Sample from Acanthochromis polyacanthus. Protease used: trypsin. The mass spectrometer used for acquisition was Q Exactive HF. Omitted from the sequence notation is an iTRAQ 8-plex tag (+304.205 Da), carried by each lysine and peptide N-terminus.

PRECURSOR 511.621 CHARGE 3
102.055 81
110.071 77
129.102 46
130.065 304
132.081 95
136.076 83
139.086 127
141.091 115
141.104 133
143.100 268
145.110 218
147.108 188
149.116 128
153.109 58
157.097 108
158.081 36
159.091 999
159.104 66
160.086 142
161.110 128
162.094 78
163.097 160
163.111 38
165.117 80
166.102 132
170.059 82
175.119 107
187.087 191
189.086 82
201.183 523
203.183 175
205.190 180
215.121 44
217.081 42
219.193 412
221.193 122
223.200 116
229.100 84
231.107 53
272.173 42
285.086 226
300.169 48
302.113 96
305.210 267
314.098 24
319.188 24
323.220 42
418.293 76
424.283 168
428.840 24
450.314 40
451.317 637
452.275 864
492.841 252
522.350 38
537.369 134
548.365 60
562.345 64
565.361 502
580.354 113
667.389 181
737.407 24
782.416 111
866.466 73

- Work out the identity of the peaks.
  451.317 y1; 580.354 y2; 667.389 y3; 782.416 y4; 452.275 b1; 565.361 b2; 866.466 b4; 562.345 y2-H2O; 424.283 a1; 537.369 a2; 102.055 E immonium; 159.091 W immonium; 305.210 whole tag

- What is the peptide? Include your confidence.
  FLWDSEK - 99%

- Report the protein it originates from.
  Sodium/potassium-transporting ATPase subunit beta (A0A3Q1HZ68), residues 13 to 19.

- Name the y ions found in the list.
  y1, y2, y3 and y4.